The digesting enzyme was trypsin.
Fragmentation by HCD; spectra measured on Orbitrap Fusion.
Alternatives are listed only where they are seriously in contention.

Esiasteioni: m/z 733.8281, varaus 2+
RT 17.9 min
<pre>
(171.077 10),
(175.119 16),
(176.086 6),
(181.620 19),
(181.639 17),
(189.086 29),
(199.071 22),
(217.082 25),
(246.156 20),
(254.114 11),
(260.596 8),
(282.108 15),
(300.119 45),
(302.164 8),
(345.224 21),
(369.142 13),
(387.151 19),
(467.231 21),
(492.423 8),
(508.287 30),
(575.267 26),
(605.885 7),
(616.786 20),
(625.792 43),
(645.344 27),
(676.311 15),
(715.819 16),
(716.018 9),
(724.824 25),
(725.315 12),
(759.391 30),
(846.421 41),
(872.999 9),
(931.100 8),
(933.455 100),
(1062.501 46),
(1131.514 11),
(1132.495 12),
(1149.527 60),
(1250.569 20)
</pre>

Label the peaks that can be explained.
933.455 y8
1149.527 y10
1062.501 y9
300.119 b3-H2O
625.792 y11 2+
846.421 y7
759.391 y6
508.287 y4
189.086 a2
645.344 y5
575.267 y10 2+
217.082 b2
724.824 precursor-H2O 2+
199.071 b2-H2O
345.224 y3
467.231 y8 2+
246.156 y2
616.786 y11-H2O 2+
1250.569 y11
387.151 b4-H2O
175.119 y1
676.311 y12 2+
725.315 precursor-NH3 2+
1132.495 y10-NH3
1131.514 y10-H2O

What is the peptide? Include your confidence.
DTTSESSNHYVAR
Conf.: very high
Competing matches: -

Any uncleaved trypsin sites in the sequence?
It has none.

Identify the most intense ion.
That peak, m/z 933.455, is y8: the last 8 residues (SSNHYVAR), charge 1+.

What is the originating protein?
Probable 2-oxoacid dependent dioxygenase (GSL-OH, Q9SKK4), residues 334 to 346; it is shared, with other genes numbering 2.

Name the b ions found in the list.
b2.